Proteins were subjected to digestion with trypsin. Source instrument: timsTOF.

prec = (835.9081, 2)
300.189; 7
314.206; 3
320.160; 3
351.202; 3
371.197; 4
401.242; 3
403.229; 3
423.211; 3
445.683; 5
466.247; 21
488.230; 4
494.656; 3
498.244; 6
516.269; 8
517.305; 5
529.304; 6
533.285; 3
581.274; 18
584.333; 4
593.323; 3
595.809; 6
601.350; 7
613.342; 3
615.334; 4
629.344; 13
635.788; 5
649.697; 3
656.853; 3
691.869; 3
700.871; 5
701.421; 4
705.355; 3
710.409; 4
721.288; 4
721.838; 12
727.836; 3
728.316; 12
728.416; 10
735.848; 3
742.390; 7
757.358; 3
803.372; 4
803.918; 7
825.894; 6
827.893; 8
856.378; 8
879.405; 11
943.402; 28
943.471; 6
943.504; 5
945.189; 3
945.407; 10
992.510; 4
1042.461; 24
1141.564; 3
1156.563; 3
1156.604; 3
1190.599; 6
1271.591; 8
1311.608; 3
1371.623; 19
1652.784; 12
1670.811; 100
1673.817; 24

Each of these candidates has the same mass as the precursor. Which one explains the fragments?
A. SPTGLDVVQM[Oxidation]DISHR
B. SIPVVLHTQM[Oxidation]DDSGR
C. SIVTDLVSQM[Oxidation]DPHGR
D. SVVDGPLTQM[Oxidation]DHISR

Selected: C, SIVTDLVSQM[Oxidation]DPHGR. Matching b and y ions: 0 for A, 1 for B, 15 for C and 0 for D.

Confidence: 0.99
Peaks accounted for:
300.19  b3
314.21  int(IVT)
401.24  b4
466.25  y4
498.24  b5-H2O
516.27  b5
581.27  y5
601.35  a6
629.34  b6
635.79  y11^2
710.41  b7-H2O
728.32  y6
728.42  b7
735.85  y13^2
856.38  y7
879.41  y8-CH4SO
943.40  y8
943.50  b9
1042.46  y9
1141.56  b11-CH4SO
1371.62  y12
1670.81  prec